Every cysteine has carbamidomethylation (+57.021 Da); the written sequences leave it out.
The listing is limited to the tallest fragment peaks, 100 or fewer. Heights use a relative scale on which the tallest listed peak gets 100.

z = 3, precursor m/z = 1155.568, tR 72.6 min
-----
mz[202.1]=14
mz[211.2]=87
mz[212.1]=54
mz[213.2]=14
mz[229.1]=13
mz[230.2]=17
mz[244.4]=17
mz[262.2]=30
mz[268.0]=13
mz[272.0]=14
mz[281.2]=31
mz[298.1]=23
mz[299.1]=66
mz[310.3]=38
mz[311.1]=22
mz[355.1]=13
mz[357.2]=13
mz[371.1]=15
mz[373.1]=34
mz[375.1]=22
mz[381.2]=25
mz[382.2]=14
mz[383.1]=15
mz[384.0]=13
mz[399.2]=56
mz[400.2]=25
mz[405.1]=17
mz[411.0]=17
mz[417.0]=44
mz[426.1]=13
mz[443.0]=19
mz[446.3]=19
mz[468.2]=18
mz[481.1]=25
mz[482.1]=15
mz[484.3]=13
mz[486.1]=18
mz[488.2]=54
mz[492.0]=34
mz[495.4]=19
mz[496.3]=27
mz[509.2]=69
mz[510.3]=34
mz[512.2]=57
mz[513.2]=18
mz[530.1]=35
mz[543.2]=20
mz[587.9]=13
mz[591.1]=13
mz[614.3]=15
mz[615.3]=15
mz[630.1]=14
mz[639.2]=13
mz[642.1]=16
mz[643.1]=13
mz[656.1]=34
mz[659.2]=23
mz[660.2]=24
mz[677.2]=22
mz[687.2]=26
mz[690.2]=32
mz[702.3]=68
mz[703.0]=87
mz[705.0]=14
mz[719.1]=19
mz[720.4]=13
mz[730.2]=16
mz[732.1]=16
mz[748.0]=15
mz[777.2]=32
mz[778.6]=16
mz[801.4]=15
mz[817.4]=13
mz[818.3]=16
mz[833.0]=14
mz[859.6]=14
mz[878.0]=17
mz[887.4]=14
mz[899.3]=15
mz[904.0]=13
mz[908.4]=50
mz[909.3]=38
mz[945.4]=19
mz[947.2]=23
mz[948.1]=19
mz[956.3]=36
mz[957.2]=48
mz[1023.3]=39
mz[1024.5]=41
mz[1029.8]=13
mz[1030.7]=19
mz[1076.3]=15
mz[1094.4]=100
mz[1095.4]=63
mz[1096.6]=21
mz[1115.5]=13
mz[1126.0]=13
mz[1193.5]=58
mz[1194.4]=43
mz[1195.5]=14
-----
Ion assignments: y2 +SR = 262.2; y3 +L = 375.1; y4 +I = 488.2; y6 +SD = 690.2; y7 +S = 777.2; y8 +M = 908.4; y9 +D = 1023.3; y10 +A = 1094.4; y11 +V = 1193.5; y13^2 +PL = 702.3; y18^2 = 956.3; b4 = 417.0; b5 +I = 530.1; b6 +F = 677.2; y10-18 = 1076.3; b6-18 = 659.2; b6-17 = 660.2; b8-17 = 818.3; y9^2 or b5-18 = 512.2; y10 iso1 = 1095.4; y11 iso1 = 1194.4
Candidates, best first:
1) SNNTIFGTQWQEFPNSPIPLVADMSSDILSR 99%
PTMs: none; Backbone bonds with an ion: 14 of 30; Organism: Bacillus subtilis; Specificity: one end was not made by the enzyme; Order not fixed by the main ion series: S1-T4, G7-F13, P14-I18, P19-L20, S26-D27, S30-R31

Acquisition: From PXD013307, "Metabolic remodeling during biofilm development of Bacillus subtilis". Species sampled: Bacillus subtilis subsp. subtilis NCIB 3610 = ATCC 6051 = DSM 10. Protease used: trypsin. Fragment ions were generated by HCD. Fragment masses are of low resolution, good to about 0.5 m/z.